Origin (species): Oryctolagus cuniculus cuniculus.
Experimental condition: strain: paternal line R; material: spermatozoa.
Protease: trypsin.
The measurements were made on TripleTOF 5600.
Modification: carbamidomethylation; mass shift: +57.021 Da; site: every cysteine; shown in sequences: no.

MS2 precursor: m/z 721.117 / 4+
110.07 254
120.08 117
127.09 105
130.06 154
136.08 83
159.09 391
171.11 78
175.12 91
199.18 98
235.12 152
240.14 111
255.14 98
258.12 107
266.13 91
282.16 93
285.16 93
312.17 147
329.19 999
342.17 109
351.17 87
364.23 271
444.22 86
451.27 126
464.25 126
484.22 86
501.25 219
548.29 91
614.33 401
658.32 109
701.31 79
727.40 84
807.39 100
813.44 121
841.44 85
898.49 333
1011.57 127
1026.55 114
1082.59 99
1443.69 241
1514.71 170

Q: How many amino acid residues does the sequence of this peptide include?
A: Its length is 26 residues.

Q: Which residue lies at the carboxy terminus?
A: That is arginine (R).

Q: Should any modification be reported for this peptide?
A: No modification to report.

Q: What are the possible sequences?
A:
1) LLHSPHQNVCEQAVWALGNIIGDGPR | very high

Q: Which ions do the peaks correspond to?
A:
y3: 329.19
y4: 444.22
y5: 501.25
y6: 614.33
y7: 727.40
y8: 841.44
y9: 898.49
y10: 1011.57
y11: 1082.59
b3: 364.23
b4: 451.27
b7: 813.44
b8²⁺: 464.25
b9: 1026.55
b11²⁺: 658.32
b12: 1443.69
b13: 1514.71
b14²⁺: 807.39
y2-NH3: 255.14
y3-NH3: 312.17
y5-NH3: 484.22
a2: 199.18
int. AV: 171.11
int. WA: 258.12
int. HQ: 266.13
int. LGN: 285.16
immonium H: 110.07
immonium W: 159.09

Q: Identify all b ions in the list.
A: b3, b4, b7, b8, b9, b11, b12, b13 and b14.

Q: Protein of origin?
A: Importin subunit alpha (KPNA4, G1SG68), residues 167 to 192.

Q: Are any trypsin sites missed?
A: Missed sites: 0.

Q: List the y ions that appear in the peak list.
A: y3, y4, y5, y6, y7, y8, y9, y10 and y11.